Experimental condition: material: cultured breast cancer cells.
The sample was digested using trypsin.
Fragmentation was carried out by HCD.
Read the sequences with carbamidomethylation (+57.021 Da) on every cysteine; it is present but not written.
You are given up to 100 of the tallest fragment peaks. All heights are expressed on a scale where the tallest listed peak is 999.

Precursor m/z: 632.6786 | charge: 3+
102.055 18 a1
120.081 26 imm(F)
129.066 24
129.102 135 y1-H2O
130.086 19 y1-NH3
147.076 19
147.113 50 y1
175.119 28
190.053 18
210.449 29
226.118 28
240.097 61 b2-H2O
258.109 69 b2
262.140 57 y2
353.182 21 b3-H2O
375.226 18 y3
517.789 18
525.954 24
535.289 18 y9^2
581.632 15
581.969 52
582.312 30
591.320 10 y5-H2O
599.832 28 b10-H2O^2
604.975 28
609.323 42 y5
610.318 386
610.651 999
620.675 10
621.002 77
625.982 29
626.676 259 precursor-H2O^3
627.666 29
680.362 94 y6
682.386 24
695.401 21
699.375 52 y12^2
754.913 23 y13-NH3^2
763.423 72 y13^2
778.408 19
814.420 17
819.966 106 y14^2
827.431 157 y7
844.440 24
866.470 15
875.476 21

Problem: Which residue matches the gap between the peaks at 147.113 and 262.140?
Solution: Gap of 115.027 observed, consistent with residue mass 115.027 for aspartate (D).

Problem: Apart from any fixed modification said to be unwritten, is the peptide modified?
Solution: Nope.

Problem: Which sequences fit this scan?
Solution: EQIKTLNNKFASFIDK - secure

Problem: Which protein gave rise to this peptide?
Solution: Keratin, type II cytoskeletal 75 (KRT75, O95678), residues 151 to 166 (other genes whose proteins hold it: 11).

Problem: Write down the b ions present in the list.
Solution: b2.

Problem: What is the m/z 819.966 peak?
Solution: The identity of the m/z 819.966 peak is y14^2: the last 14 residues (IKTLNNKFASFIDK), charge 2+.